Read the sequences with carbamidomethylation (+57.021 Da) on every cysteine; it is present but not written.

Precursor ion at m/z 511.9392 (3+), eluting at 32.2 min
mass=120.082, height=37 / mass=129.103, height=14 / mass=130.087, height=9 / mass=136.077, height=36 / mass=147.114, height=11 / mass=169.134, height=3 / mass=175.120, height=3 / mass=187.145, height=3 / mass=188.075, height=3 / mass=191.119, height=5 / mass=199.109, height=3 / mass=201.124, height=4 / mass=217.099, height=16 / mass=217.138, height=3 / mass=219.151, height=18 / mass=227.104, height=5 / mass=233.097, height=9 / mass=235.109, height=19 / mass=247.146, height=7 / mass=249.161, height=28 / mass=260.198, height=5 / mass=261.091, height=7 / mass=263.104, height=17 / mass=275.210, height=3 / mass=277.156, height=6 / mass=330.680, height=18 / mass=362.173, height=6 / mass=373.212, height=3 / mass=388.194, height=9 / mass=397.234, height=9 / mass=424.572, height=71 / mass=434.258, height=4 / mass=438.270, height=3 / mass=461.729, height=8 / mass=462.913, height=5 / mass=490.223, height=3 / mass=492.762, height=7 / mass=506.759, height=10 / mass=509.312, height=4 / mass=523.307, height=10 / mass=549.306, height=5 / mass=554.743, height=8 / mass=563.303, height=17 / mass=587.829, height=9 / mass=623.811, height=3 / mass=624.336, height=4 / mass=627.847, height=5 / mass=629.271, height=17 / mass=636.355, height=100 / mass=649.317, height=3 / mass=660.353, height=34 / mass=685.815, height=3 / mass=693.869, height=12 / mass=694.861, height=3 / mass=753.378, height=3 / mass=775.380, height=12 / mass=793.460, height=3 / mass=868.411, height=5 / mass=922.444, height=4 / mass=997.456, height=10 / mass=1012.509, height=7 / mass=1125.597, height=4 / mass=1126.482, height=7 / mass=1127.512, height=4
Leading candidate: FDPEKERESGVLK [99%]
Elemental formula: C67H108N18O23 | Calculated mass: 1532.7835 Da | Precursor mass error: +8.0 ppm | Source protein: Non-structural maintenance of chromosomes element 1 homolog (NSMCE1, Q8WV22) | Protein positions: 243-255 | Species: Homo sapiens | Precursor neutral mass: 1532.796 Da
Peak labels:
| m/z | ion |
|---|---|
| 147.114 | y1 |
| 260.198 | y2 |
| 523.307 | y9(2+) |
| 587.829 | y10(2+) |
| 636.355 | y11(2+) |
| 424.572 | y11(3+) |
| 693.869 | y12(2+) |
| 462.913 | y12(3+) |
| 263.104 | b2 |
| 129.103 | y1-18 |
| 130.087 | y1-17 |
| 627.847 | y11-17(2+) |
| 235.109 | a2 |
| 120.082 | Imm-F |

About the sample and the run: In terms of species, the sample is from Homo sapiens. These are HCD spectra.